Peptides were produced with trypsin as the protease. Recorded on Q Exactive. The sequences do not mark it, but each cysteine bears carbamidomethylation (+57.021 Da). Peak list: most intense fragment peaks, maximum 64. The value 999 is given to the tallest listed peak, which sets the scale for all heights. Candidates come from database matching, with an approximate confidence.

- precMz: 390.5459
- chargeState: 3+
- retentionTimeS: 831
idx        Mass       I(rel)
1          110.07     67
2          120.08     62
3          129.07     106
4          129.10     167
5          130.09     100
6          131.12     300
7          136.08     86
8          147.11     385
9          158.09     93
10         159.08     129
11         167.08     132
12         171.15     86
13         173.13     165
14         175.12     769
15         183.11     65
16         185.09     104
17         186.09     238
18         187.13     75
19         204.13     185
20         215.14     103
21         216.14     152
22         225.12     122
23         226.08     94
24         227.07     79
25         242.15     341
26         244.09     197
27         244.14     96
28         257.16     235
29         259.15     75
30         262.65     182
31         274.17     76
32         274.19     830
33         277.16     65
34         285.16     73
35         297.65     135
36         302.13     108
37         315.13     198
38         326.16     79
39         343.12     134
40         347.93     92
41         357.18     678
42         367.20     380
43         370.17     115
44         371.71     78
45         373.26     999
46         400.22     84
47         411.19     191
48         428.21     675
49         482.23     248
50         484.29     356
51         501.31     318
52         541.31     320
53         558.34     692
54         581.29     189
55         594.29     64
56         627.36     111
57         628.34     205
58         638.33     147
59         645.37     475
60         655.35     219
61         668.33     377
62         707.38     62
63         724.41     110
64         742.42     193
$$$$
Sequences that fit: {"LQDAPSGQVVR": "secure, 99%"}
Modified residues: none; Molecular formula: C49H84N16O17; Calculated monoisotopic mass: 1168.6200 Da; Backbone bonds with an ion: 9 of 10; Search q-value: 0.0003; Measured neutral mass: 1168.616 Da; Order not shown by the fragments: L1-Q2
Peak labels:
158.09,y1-NH3
167.08,int PS-H2O
175.12,y1
185.09,int PS
186.09,int GQ
187.13,y3^2+
225.12,b2-NH3
242.15,b2
244.09,int QD
257.16,y2-NH3
274.19,y2
285.16,int GQV
315.13,int QDA
357.18,b3
370.17,int PSGQ
371.71,y7^2+
373.26,y3
400.22,a4
411.19,b4-NH3
428.21,b4
484.29,y4-NH3
501.31,y4
541.31,y5-NH3
558.34,y5
594.29,b6-H2O
627.36,y6-H2O
628.34,y6-NH3
645.37,y6
724.41,y7-H2O
742.42,y7